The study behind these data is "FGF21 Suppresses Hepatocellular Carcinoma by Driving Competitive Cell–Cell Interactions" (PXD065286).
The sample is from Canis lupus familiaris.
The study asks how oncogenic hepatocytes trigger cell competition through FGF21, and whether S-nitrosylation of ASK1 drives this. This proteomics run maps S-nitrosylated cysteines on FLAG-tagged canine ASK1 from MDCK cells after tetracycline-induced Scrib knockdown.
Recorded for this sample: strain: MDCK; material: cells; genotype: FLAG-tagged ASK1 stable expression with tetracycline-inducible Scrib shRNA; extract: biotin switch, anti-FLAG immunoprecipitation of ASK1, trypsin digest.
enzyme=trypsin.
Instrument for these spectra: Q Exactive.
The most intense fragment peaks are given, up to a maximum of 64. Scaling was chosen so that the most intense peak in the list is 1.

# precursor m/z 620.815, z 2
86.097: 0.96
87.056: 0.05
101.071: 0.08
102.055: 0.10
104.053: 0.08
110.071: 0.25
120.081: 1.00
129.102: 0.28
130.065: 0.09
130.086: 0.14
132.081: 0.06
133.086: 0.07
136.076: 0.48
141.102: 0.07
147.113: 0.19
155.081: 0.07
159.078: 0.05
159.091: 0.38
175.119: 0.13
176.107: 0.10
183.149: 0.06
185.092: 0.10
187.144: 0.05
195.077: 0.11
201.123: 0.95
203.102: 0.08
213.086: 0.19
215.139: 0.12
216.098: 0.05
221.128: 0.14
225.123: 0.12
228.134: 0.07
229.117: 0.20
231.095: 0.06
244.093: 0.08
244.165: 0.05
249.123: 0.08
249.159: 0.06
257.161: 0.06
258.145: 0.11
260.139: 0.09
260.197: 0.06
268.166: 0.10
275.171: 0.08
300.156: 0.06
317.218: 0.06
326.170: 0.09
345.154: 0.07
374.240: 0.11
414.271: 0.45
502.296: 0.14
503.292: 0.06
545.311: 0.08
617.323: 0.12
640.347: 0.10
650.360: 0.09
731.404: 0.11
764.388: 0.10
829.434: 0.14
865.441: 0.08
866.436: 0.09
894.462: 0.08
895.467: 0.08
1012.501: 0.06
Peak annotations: 147.113 is y1 +K; 275.171 is y2 +Q; 374.240 is y3 +V; 502.296 is y5 +GA; 617.323 is y6 +D; 764.388 is y7 +F; 865.441 is y8 +T; 1012.501 is y9 +F; 229.117 is b2 +DI; 129.102 is y1-H2O; 130.086 is y1-NH3; 257.161 is y2-H2O; 258.145 is y2-NH3; 300.156 is y6-H2O²⁺; 201.123 is a2; 221.128 is int. FT-CO; 228.134 is int. VQ; 244.093 is int. DGA; 249.123 is int. FT; 86.097 is L/I immonium; 101.071 is Q immonium; 120.081 is F immonium
Peptide matches:
1. DIFTFDGAVQK	99%
PTMs: none | Formula: C57H85N13O18 | Calculated monoisotopic mass: 1239.6136 Da | Explained intensity: 52% | Bond coverage: 8 of 10 | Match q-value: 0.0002 | Measured neutral mass: 1239.615 Da | Order not shown by the fragments: D1-I2, G7-A8